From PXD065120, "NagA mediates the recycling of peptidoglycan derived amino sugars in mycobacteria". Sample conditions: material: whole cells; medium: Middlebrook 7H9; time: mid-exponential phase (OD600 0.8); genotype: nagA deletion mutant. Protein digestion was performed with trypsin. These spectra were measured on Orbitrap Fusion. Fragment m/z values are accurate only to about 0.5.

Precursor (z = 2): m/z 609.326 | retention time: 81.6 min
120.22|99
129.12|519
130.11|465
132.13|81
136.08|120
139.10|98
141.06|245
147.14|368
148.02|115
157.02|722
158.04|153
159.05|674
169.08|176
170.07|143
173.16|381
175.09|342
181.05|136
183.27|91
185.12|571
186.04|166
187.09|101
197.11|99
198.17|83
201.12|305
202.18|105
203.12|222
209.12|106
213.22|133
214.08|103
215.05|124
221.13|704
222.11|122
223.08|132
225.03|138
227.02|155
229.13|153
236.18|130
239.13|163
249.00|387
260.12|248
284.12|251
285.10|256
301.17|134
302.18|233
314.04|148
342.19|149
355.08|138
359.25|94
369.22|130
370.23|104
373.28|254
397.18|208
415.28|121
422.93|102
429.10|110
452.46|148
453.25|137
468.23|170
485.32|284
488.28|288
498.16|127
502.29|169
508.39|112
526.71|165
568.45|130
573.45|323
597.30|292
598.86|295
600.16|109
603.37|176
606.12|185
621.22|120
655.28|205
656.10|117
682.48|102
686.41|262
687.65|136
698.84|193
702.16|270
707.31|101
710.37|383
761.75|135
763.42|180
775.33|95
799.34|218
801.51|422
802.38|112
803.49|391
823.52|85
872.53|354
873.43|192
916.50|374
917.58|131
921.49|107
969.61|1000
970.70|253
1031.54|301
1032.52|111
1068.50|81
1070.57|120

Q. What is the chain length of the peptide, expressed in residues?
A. Residue count: 11.

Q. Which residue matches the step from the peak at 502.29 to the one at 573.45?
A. Gap: 71.16 | Match: alanine (A) | Residue mass: 71.04

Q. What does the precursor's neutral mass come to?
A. 1216.637 Da, i.e. (m/z − 1.00728) × 2.

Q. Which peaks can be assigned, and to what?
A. 969.61 y9; 221.13 a2; 129.12 y1-H2O; 801.51 y7; 249.00 b2; 147.14 y1; 872.53 y8; 573.45 y5; 485.32 y4-NH3 or y9^2; 686.41 y6; 373.28 y3; 970.70 y9 iso1; 260.12 y2; 873.43 y8 iso1; 502.29 y4; 1070.57 y10; 802.38 y7 iso1

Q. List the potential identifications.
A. M(+15.99)TPADLAELLK (firm, 99%)

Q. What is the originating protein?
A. Arginine--tRNA ligase (argS, Q9X5M0), residues 1 to 11.

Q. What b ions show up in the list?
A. b2.

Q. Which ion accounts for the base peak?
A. m/z 969.61 is y9: the last 9 residues (PADLAELLK), charge 1+.

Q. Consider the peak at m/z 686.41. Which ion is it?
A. m/z 686.41 represents y6, namely the last 6 residues (LAELLK), charge 1+.